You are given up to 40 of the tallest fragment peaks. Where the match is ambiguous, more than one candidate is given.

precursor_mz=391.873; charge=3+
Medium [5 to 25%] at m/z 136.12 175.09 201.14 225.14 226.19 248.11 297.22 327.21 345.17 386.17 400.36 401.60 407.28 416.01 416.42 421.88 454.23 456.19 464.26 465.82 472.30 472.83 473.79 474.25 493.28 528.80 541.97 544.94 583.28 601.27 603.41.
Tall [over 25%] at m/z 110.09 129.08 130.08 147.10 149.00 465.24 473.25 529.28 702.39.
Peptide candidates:
#1 VEDKVEEPTK (very strong, 99%)
Modifications: none
Taxon: Nitrosopumilus maritimus
Measured neutral mass: 1172.597 Da
Residues the ladder does not order: V1-E2
Annotated peaks: 147.10: y1, 248.11: y2, 345.17: y3, 474.25: y4, 603.41: y5, 702.39: y6, 416.01: y7²⁺, 473.25: y8²⁺, 472.30: b4, 129.08: y1-H2O, 327.21: y3-H2O, 456.19: y4-H2O, 454.23: b4-H2O, 201.14: a2, 386.17: precursor-H2O³⁺

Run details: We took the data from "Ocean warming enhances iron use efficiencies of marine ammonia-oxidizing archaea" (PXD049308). The sample was obtained from Nitrosopumilus maritimus SCM1. Experimental condition: strain: SCM1; material: whole cells; medium: trace metal clean medium with 1 mM ammonia. Cleavage enzyme: trypsin. Instrument used: Orbitrap Fusion. MS2 resolution: low (0.5 m/z tolerance).